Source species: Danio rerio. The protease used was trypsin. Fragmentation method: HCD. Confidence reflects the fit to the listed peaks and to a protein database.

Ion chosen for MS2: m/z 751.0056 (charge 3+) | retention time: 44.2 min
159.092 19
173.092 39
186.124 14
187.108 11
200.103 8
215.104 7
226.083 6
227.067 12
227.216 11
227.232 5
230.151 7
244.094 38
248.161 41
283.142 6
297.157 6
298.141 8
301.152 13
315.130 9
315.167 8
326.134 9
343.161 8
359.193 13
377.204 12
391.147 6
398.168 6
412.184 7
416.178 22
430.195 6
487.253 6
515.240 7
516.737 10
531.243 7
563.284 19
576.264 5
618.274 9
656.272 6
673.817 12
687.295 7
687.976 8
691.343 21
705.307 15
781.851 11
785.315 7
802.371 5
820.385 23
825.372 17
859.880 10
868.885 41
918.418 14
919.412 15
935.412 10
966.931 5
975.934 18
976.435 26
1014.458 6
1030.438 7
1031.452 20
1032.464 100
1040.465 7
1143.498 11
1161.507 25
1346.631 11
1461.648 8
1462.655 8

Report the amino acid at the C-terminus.
K (lysine).

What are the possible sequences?
TAQDVSSTDGKEPDEGAWETK (99%)

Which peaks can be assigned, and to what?
imm. W 159.092 | b2 173.092 | internal-GK 186.124 | internal-VS 187.108 | internal-AQ 200.103 | internal-DV 215.104 | y2-H2O 230.151 | internal-QD 244.094 | y2 248.161 | b3-H2O 283.142 | internal-GKE-H2O 297.157 | b3 301.152 | internal-AQD 315.130 | internal-GKE 315.167 | internal-QDV 343.161 | y3-H2O 359.193 | y3 377.204 | internal-SSTD 391.147 | b4-H2O 398.168 | b4 416.178 | internal-QDVS 430.195 | y9++ 516.737 | y4 563.284 | internal-PDEGAW 656.272 | y12++ 673.817 | y6 691.343 | y14++ 781.851 | y7-H2O 802.371 | y7 820.385 | y15++ 825.372 | y16-H2O++ 859.880 | y16++ 868.885 | y17++ 918.418 | y8 935.412 | y18-H2O++ 966.931 | y18++ 975.934 | y18++ iso1 976.435 | y9-H2O 1014.458 | y19-NH3++ 1031.452 | y9 1032.464 | y10-H2O 1143.498 | y10 1161.507 | y12 1346.631 | y13 1461.648 | y13 iso1 1462.655